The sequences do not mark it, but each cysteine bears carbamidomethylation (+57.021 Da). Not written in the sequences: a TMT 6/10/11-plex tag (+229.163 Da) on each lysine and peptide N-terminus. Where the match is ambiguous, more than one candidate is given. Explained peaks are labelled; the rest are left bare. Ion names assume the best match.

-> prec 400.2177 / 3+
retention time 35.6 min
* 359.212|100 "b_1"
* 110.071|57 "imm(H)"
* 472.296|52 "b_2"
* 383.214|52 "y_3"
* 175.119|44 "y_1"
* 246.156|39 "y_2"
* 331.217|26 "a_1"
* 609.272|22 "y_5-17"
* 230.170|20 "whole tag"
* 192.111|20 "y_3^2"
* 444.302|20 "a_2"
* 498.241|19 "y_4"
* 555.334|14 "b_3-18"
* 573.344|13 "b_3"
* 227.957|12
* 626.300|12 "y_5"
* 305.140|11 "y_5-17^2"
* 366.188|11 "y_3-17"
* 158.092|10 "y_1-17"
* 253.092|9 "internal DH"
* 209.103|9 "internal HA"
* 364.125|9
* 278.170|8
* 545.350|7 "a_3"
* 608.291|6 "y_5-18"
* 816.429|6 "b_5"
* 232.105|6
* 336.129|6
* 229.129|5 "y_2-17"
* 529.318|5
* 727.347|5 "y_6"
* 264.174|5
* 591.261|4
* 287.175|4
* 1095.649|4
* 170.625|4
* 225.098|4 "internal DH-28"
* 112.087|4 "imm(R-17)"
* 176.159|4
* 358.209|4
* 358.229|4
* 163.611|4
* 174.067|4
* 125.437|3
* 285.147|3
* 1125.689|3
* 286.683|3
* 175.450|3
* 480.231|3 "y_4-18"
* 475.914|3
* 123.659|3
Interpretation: ELTQDHAR [99%]
Mods: only the fixed ones | Elemental formula: C47[13C]4H84N15[15N]O17 | Precursor error: +0.7 ppm | Share of listed intensity explained: 85% | Cleavages seen: 7 of 7 | Source protein: Tiggrin (Tig, Q9VMD9)

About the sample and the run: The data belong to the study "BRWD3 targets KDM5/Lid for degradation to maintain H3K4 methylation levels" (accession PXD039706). Sample source (organism): Drosophila melanogaster. The sample: material: embryos; time: 18-24 h after egg laying; extract: anti-HA immunoprecipitation; mixed conditions: BRWD3-HA IP and Oregon-R control IP, 3 replicates each. The proteins had been digested by trypsin. For these measurements the instrument was Orbitrap Fusion and fragmentation was done by HCD.